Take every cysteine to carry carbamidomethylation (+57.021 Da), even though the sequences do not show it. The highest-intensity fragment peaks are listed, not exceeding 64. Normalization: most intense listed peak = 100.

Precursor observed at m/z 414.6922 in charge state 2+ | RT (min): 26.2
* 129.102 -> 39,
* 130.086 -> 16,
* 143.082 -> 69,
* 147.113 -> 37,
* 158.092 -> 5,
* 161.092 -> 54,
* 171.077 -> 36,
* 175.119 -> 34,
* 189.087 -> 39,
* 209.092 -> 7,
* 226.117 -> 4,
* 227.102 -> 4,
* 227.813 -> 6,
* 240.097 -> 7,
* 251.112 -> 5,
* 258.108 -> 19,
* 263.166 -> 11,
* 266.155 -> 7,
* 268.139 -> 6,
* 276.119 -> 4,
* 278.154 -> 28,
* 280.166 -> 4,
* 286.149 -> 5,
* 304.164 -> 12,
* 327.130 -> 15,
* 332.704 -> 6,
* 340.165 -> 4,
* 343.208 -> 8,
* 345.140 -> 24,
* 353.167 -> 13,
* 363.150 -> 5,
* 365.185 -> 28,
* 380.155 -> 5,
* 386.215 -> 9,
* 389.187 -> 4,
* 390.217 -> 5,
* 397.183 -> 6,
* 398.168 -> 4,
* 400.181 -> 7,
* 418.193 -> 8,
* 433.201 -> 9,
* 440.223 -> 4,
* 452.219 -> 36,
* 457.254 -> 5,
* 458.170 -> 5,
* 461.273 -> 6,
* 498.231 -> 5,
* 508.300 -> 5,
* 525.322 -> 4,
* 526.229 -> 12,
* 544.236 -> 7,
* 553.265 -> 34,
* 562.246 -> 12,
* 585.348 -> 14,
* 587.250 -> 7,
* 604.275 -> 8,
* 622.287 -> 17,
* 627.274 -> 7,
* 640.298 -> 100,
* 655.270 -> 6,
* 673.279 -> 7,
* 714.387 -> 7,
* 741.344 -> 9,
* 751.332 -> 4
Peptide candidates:
  STSTSSMK, probability 99%
Modified residues: none | Molecular formula: C31H57N9O15S | Calculated monoisotopic mass: 827.3695 Da | Mass error: +0.4 ppm | Protein: Microtubule-associated protein 4 (MAP4, P27816) | Protein positions: 863-870
What each peak is:
y1: 147.113
y2: 278.154
y3: 365.185
y4: 452.219
y5: 553.265
y6: 640.298
y7: 741.344
b2: 189.087
b3: 276.119
y1-H2O: 129.102
y1-NH3: 130.086
y6-H2O: 622.287
b2-H2O: 171.077
b3-H2O: 258.108
a2: 161.092
internal-STSS: 363.150

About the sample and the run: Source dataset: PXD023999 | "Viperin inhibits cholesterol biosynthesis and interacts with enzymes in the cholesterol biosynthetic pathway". The sample under study is from Homo sapiens. Experimental condition: strain: HEK293T; material: cells; genotype: 3x-FLAG empty vector; treatment: anti-FLAG pull-down; extract: anti-FLAG immunoprecipitation. Protease: trypsin. The spectra come from Orbitrap Fusion, and fragmentation was by HCD.